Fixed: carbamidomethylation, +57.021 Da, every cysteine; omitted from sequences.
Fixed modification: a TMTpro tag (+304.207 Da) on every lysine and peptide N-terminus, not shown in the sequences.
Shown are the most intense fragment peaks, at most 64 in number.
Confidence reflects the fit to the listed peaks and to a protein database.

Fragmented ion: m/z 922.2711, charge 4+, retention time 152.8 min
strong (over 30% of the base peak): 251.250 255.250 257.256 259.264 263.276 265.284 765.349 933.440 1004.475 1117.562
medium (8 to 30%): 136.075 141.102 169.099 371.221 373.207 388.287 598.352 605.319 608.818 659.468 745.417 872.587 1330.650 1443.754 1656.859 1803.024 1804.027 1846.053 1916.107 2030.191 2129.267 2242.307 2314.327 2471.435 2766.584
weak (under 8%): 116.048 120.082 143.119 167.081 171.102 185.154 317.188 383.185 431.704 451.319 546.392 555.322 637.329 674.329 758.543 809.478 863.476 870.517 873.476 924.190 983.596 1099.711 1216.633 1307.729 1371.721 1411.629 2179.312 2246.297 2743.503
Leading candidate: NGECPAALVGGINVLLKPNTSVQFM[Oxidation]K
ID confidence: 99%
PTMs: oxidation on M25 | Calculated mass: 3685.0517 Da | Intensity explained: 29% | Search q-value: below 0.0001 | Neutral mass: 3685.055 Da
Ions assigned:
y1	451.319
y2	598.352
y3	745.417
y4	873.476
y9	1371.721
y10	1804.027
y12	2030.191
y13	2129.267
b3	605.319
b4	765.349
b6	933.440
b7	1004.475
b8	1117.562
b9	1216.633
b12	1443.754
b14	1656.859
y4-64	809.478
y9-64	1307.729
y14-64	2179.312
internal VLLK	758.543
imm. F	120.082

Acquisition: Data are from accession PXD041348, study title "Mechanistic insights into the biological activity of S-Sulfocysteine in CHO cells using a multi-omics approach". Sample origin: Cricetulus griseus. Recorded for this sample: run type: fraction series; strain: CHO-K1 GS; material: cells; extract: tryptic peptides, high pH reversed-phase fraction; fraction: fraction 4. The proteins underwent trypsin digestion. Recorded on timsTOF Pro.